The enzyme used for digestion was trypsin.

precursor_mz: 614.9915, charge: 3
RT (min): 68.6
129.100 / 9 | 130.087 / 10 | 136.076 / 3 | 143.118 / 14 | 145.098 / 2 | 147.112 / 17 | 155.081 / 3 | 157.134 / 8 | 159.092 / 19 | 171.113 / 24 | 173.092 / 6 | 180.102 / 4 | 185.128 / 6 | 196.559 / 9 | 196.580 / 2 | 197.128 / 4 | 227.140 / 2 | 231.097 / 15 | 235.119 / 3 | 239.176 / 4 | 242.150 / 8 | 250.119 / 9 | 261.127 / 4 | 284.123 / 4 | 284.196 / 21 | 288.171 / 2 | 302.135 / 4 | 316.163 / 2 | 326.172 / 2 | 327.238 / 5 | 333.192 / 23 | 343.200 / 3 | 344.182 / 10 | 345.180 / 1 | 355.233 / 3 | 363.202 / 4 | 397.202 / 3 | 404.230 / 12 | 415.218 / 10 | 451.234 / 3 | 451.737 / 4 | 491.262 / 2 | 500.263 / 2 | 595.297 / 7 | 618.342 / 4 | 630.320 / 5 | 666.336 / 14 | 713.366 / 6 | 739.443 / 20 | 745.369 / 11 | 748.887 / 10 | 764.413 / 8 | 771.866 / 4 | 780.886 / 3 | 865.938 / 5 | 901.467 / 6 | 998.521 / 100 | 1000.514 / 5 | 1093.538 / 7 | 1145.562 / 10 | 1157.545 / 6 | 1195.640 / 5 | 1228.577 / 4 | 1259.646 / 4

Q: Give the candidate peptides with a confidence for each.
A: LGLATELM(ox)PHFNVAWK 0.99

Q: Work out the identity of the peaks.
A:
147.112	y1
333.192	y2
404.230	y3
764.413	y6
901.467	y7
451.234	y7++
998.521	y8
1145.562	y9
171.113	b2
284.196	b3
355.233	b4
130.087	y1-NH3
316.163	y2-NH3
771.866	y13-NH3++
143.118	a2
327.238	a4
145.098	internal AT-CO
155.081	internal AT-H2O
157.134	internal LA-CO
173.092	internal AT
185.128	internal LA
231.097	internal TE
235.119	internal PH
242.150	internal GLA
261.127	internal LM(ox)
284.123	internal ATE-H2O
302.135	internal ATE
326.172	internal TEL-H2O
343.200	internal GLAT
344.182	internal TEL
415.218	internal LATE
595.297	internal PHFNV
666.336	internal PHFNVA
159.092	imm W